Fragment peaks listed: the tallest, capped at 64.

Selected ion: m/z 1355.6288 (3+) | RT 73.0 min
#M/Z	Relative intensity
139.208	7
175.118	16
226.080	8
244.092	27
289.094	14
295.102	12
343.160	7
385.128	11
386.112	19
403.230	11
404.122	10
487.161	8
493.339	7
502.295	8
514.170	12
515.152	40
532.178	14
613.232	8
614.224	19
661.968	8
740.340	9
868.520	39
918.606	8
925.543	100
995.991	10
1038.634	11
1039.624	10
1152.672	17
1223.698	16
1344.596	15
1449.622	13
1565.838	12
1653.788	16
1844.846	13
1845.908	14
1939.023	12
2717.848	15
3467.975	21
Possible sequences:
- QC[Carbamidomethyl]NEVESGYYFTTLDHYIYEAEEANLGPGVIVVER (highly likely, 90%)
Matched intensity: 66% | Cleavages seen: 10 of 34 | Protein: Laminin subunit beta-1 (Lamb1, P02469) | Residues: 539-573 | Protein's organism: Mus musculus | Observed mass: 4063.865 Da | Order not shown by the fragments: Q1-C2, N3-E4, V5-E23, P28-I31, V33-E34
Matched peaks:
y1 175.118
int NE-H2O 226.080
int NE 244.092
b2 289.094
int NEV 343.160
b3-H2O 385.128
b3-NH3 386.112
y3 403.230
int C[Carbamidomethyl]NE 404.122
y4 502.295
b4-H2O 514.170
b4-NH3 515.152
b4 532.178
b5-H2O 613.232
b5-NH3 614.224
y8 868.520
y9 925.543
y10 1038.634
y11 1152.672
y12 1223.698

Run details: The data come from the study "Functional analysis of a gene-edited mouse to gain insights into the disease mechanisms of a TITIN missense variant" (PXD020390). Sample organism: Mus musculus. Experimental condition: material: heart. The digest was prepared with trypsin. The data come from Q Exactive.